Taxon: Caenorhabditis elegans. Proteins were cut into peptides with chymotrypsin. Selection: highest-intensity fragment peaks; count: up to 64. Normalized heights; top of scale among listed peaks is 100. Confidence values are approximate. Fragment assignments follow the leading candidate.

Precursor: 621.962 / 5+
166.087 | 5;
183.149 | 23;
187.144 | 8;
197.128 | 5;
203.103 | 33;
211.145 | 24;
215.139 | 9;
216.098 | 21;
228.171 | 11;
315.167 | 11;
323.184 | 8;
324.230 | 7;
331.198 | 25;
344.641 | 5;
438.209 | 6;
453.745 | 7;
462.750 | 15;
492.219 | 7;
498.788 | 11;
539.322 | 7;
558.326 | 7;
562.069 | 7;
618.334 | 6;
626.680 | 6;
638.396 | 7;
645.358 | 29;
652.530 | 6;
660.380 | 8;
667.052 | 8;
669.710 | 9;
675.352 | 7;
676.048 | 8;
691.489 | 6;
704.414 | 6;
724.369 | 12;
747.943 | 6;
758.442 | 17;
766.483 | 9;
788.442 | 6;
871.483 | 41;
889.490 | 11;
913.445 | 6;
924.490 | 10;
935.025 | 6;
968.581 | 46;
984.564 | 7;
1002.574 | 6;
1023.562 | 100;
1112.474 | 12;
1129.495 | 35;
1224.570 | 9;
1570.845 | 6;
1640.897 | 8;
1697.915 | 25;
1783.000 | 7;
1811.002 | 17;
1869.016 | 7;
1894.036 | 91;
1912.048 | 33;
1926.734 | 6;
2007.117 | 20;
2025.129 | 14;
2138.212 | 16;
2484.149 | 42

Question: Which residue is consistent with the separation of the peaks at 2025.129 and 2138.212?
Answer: For a gap of 113.083, the match is leucine or isoleucine (L/I), with residue mass 113.084.

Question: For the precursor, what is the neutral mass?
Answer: 3104.774 Da, the result of (m/z minus 1.00728) times 5.

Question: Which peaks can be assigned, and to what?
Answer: y2 +PS 203.103, y3 +K 331.198, y5 +QV 558.326, y6 +S 645.358, y7 +L 758.442, y9 +PL 968.581, b3 +KGH 323.184, b4 +D 438.209, b7 +ASK 724.369, b9 +TV 924.490, b9^2 462.750, b10 +V 1023.562, b17 1640.897, b18 +G 1697.915, b19 +I 1811.002, b20 +T 1912.048, b21 +I 2025.129, b22 +I 2138.212, b5-NH3 492.219, b9-H2O^2 453.745, b20-H2O 1894.036, b21-H2O 2007.117, a19 1783.000, internal IP-CO 183.149, internal IT-CO 187.144, internal VP 197.128, internal IP 211.145, internal IT 215.139, internal SQ 216.098, internal VK 228.171, internal SQV 315.167, internal IIP 324.230, internal PLLSQ 539.322

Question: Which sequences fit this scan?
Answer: KGHDASKTVVPVVGGHAGITIIPLLSQVKPS
How sure: confident

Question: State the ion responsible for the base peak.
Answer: The peak at m/z 1023.562 belongs to b10, i.e. the first 10 residues (KGHDASKTVV), charge 1+.

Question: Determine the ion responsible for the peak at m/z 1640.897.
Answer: m/z: 1640.897 | Ion: b17 | Description: the first 17 residues (KGHDASKTVVPVVGGHA), charge 1+

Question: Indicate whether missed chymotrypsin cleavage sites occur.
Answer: Cleavage was missed after L24 and L25, for a total of 2.